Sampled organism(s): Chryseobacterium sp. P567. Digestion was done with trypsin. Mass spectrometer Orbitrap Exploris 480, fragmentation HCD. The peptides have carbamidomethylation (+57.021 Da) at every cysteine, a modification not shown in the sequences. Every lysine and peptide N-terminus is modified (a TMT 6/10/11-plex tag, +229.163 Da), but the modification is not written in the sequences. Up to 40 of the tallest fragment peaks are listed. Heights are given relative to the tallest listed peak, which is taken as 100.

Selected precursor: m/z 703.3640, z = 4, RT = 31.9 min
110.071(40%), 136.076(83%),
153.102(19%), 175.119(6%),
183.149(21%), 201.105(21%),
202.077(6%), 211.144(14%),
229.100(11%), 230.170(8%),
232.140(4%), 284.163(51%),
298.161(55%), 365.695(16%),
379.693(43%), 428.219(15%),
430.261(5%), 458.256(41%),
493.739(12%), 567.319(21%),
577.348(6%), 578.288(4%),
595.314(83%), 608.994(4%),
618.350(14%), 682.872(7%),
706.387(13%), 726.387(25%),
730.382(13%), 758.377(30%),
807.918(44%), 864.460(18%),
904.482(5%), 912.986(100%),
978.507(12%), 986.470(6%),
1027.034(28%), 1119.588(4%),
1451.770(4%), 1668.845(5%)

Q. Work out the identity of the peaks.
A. 175.119 = y1 | 232.140 = y2 | 577.348 = y5 | 706.387 = y6 | 618.350 = y9²⁺ | 682.872 = y10²⁺ | 1451.770 = y11 | 726.387 = y11²⁺ | 807.918 = y12²⁺ | 864.460 = y13²⁺ | 912.986 = y14²⁺ | 608.994 = y14³⁺ | 978.507 = y15²⁺ | 1027.034 = y16²⁺ | 458.256 = b2 | 595.314 = b3 | 298.161 = b3²⁺ | 758.377 = b4 | 379.693 = b4²⁺ | 428.219 = b5²⁺ | 986.470 = b6 | 493.739 = b6²⁺ | 904.482 = y14-NH3²⁺ | 578.288 = b3-NH3 | 430.261 = a2 | 567.319 = a3 | 730.382 = a4 | 183.149 = int(PL-CO) | 201.105 = int(PM-CO) | 211.144 = int(PL) | 229.100 = int(PM) | 110.071 = H immonium | 136.076 = Y immonium | 230.170 = tag ion

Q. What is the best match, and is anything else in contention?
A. {"NNHYPMPLYSEGKDEVFVGR": 0.99}